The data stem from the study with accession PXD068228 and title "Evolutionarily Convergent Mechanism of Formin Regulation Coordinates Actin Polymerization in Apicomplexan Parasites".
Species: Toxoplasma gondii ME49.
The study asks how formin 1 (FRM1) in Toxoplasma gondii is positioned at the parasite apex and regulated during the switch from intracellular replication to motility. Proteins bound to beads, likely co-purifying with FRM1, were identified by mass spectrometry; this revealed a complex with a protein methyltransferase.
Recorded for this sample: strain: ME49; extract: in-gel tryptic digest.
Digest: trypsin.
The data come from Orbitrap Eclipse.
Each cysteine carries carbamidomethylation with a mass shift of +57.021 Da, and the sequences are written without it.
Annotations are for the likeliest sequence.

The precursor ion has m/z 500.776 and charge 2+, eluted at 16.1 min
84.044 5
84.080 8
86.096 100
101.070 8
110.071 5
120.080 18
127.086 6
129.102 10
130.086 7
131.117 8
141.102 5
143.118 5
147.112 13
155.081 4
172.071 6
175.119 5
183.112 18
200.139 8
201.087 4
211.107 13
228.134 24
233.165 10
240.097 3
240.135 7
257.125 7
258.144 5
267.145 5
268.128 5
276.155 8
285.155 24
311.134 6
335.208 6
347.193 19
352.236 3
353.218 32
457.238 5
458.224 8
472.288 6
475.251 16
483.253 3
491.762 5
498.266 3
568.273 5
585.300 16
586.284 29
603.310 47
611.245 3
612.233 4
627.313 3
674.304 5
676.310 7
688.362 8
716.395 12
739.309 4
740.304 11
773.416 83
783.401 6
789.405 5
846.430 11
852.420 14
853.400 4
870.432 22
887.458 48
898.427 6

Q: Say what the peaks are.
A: 147.112 y1; 276.155 y2; 347.193 y3; 475.251 y4; 603.310 y5; 716.395 y6; 773.416 y7; 887.458 y8; 228.134 b2; 285.155 b3; 129.102 y1-H2O; 130.086 y1-NH3; 258.144 y2-H2O; 457.238 y4-H2O; 458.224 y4-NH3; 585.300 y5-H2O; 586.284 y5-NH3; 870.432 y8-NH3; 211.107 b2-NH3; 267.145 b3-H2O; 268.128 b3-NH3; 200.139 a2; 172.071 int(NG); 201.087 int(AE); 257.125 int(QQ); 84.044 immonium E-H2O; 84.080 immonium K-NH3; 86.096 immonium L/I; 101.070 immonium Q

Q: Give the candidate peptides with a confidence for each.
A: LNGIQQAEK, very high

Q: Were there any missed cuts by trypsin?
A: None were missed.